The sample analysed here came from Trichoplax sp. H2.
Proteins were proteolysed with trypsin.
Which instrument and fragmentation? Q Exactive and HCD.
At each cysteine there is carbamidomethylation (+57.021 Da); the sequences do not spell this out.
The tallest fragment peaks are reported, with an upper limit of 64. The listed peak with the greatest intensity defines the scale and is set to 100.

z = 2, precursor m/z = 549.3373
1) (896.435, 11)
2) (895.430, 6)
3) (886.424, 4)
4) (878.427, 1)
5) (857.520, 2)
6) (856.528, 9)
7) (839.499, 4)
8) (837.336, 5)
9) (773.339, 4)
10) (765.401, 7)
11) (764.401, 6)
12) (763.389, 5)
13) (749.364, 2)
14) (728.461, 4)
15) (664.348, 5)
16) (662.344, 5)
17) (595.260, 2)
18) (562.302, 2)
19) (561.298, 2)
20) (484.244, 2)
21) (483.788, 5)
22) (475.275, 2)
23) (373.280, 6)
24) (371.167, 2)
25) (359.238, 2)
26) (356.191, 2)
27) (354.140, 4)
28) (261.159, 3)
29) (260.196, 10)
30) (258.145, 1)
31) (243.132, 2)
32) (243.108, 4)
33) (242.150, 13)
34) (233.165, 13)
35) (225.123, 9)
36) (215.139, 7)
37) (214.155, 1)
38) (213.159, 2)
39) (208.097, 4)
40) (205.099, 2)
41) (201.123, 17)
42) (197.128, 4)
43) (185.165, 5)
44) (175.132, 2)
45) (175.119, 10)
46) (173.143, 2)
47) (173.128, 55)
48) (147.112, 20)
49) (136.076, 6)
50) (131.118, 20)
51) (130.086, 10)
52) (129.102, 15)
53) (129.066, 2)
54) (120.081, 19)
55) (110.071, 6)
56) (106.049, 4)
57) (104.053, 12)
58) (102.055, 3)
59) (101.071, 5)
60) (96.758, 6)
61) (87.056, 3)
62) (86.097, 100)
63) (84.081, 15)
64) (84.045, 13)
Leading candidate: LQQNQIILK
Confidence: confident, 99%
Runners-up: -
PTMs: none
Calculated mass: 1096.6604 Da
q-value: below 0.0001
Source protein: Cilia- and flagella-associated protein 43 (TRIADDRAFT_60769, B3S8W7)
Order not fixed by the main ion series: L1-Q2, N4-I6
Peak labels:
Imm-L/I 86.097
y1 147.112
y1-H2O 129.102
Imm-K-NH3 84.081
b2 242.150
Imm-Q-NH3 84.045
y1-NH3 130.086
y2 260.196
y7 856.528
b2-NH3 225.123
y3 373.280
Imm-Q 101.071
y7-NH3 839.499
y6 728.461
Imm-N 87.056
int QQN 371.167
int NQI 356.191
a2 214.155
Likely interfering peptide: SIMTTSDIAR (2+), giving y1 175.119, b2 201.123, y3 359.238, y5 561.298, y6 662.344, y7 763.389